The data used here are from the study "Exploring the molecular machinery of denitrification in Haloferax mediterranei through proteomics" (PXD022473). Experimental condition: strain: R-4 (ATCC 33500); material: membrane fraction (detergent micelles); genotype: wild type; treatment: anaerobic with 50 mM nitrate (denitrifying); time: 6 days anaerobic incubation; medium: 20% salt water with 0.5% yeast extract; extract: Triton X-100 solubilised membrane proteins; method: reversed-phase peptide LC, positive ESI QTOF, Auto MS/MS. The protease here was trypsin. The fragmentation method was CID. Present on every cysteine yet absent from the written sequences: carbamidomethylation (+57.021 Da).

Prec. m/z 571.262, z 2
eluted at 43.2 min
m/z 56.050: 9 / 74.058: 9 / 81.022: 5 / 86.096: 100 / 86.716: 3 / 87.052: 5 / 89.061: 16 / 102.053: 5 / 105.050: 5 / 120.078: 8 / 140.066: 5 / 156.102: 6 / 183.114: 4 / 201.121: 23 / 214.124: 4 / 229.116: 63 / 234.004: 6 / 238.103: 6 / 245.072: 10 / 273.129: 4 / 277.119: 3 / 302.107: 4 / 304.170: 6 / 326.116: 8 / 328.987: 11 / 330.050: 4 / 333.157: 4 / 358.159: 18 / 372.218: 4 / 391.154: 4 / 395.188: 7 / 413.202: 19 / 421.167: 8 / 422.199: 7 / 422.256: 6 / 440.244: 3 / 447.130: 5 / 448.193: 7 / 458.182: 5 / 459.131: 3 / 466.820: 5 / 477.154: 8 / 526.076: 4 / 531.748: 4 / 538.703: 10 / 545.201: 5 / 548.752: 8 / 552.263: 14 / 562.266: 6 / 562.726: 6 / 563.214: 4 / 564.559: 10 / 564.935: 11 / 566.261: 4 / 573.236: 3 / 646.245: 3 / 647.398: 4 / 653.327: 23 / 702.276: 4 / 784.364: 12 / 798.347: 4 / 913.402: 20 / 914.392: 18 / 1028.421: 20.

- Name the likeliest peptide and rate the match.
  IDEMTETFR, probability 98%

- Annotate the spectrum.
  {"653.327": "y5", "784.364": "y6", "913.402": "y7", "1028.421": "y8", "229.116": "b2", "358.159": "b3", "448.193": "y7-H2O++", "201.121": "a2", "562.266": "p-H2O++", "74.058": "T immonium", "86.096": "L/I immonium", "102.053": "E immonium", "120.078": "F immonium"}

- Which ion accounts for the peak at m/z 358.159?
  Ion: b3. m/z: 358.159. Corresponds to the first 3 residues (IDE), charge 1+.

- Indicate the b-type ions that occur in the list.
  b2 and b3.

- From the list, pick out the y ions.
  y5, y6, y7 and y8.